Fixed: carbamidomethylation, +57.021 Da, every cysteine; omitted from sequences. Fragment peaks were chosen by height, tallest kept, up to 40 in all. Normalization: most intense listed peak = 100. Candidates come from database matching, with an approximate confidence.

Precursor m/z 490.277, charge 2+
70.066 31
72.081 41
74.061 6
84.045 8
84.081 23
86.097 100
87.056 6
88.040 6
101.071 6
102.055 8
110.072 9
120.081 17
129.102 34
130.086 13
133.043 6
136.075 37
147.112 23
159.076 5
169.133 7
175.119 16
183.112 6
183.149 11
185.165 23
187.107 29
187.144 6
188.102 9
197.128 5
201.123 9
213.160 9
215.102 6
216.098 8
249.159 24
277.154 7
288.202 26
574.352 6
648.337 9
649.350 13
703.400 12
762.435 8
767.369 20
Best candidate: LYEVSQIK 90%
Mods: none
Elemental formula: C45H74N10O14
Calculated mass: 978.5386 Da
Share of listed intensity explained: 60%
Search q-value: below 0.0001
Residues the ladder does not order: L1-Y2, V4-I7
Ion assignments: 72.08 [immonium V], 84.05 [immonium E-H2O], 84.08 [immonium K-NH3], 86.10 [immonium L/I], 101.07 [immonium Q], 102.06 [immonium E], 129.10 [y1-H2O], 130.09 [y1-NH3], 136.08 [immonium Y], 147.11 [y1], 187.11 [int. VS], 188.10 [int. SQ-CO], 216.10 [int. SQ], 249.16 [a2], 277.15 [b2], 574.35 [y5], 703.40 [y6]

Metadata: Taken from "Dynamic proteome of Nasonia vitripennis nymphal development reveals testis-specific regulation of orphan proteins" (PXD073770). Sampled organism(s): Nasonia vitripennis. The protease here was trypsin. Mass spectrometer used: Q Exactive HF.